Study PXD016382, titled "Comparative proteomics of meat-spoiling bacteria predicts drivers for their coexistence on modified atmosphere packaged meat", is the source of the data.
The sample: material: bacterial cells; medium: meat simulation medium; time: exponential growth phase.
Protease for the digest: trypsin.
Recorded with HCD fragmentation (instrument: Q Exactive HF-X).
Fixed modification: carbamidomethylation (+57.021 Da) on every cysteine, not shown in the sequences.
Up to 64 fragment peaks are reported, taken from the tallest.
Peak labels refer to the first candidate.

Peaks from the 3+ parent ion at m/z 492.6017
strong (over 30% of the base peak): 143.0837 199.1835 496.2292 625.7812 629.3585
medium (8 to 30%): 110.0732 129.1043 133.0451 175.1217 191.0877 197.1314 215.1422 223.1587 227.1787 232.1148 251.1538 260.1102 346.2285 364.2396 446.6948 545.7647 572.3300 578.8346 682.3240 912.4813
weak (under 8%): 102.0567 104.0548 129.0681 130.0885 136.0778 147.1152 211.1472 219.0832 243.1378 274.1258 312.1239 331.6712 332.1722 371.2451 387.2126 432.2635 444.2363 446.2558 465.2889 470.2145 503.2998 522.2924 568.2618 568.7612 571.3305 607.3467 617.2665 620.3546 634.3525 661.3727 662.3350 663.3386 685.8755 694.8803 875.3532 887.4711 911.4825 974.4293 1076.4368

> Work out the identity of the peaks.
y(1) +R (175.1217), y(4) +SVA (432.2635), y(5) +A (503.2998), y(7) +GT (661.3727), y(9) +PE (887.4711), y(9)++ (444.2363), y(10)++ +R (522.2924), y(11)++ +L (578.8346), y(12)++ +T (629.3585), y(13)++ +M (694.8803), b(2) +SM (219.0832), y(12)-H2O++ (620.3546), y(13)-H2O++ (685.8755), a(2) (191.0877), internal TLR (371.2451), E immonium (102.0567), M immonium (104.0548)

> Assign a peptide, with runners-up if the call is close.
SMTLRPEGTASVAR (almost certain, 99%)

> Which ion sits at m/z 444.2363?
Ion: y(9)++. m/z: 444.2363. Corresponds to the last 9 residues (PEGTASVAR), charge 2+.

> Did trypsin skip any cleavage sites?
No.